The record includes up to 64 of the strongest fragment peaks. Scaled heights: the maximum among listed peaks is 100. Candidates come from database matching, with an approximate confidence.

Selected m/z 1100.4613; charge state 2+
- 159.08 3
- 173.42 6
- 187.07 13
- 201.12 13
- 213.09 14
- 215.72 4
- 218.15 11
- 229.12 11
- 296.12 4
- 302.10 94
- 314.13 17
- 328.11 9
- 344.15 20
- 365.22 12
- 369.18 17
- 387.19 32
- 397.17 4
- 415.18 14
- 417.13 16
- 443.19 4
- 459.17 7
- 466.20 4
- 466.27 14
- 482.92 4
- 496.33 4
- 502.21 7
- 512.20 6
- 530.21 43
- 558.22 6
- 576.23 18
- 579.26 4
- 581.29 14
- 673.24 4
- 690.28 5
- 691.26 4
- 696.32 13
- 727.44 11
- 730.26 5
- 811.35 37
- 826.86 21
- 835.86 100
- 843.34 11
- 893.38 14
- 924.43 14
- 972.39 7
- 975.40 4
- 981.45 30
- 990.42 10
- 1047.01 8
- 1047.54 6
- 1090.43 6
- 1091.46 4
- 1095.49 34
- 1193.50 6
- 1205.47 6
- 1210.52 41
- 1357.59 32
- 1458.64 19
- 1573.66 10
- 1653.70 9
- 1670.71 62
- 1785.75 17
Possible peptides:
#1 ADDIDPDTFDNGIDDDTFAK	99%
Mods: none; Theoretical neutral mass: 2198.9128 Da; Share of listed intensity explained: 88%; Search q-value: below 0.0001; Species: [Clostridium] asparagiforme; Measured neutral mass: 2198.908 Da; Order not shown by the fragments: A1-D2, A19-K20
What each peak is:
159.08 → a2+
187.07 → b2+
201.12 → y2-NH3+
213.09 → int. DP
218.15 → y2+
229.12 → int. DI
296.12 → int. PDT-H2O
302.10 → b3+
314.13 → int. PDT
328.11 → int. DPD
344.15 → int. DDI
365.22 → y3+
387.19 → a4+
397.17 → b4-H2O+
415.18 → b4+
459.17 → int. DDID
466.27 → y4+
502.21 → a5+
512.20 → b5-H2O+
530.21 → b5+
576.23 → int. PDTFD
581.29 → y5+
690.28 → int. PDTFDN
696.32 → y6+
811.35 → y7+
826.86 → y15-H2O++
835.86 → y15++
843.34 → b8+
893.38 → y16++
924.43 → y8+
972.39 → b9-H2O+
981.45 → y9+
990.42 → b9+
1091.46 → precursor-H2O++
1095.49 → y10+
1193.50 → y11-NH3+
1210.52 → y11+
1357.59 → y12+
1458.64 → y13+
1573.66 → y14+
1653.70 → y15-NH3+
1670.71 → y15+
1785.75 → y16+

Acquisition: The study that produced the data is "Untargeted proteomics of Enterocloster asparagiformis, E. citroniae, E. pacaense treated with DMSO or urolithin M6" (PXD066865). Experimental condition: material: cell lysate; treatment: vehicle (DMSO); time: 4 h. Enzymatic digestion was performed using trypsin. Source instrument: Orbitrap Fusion.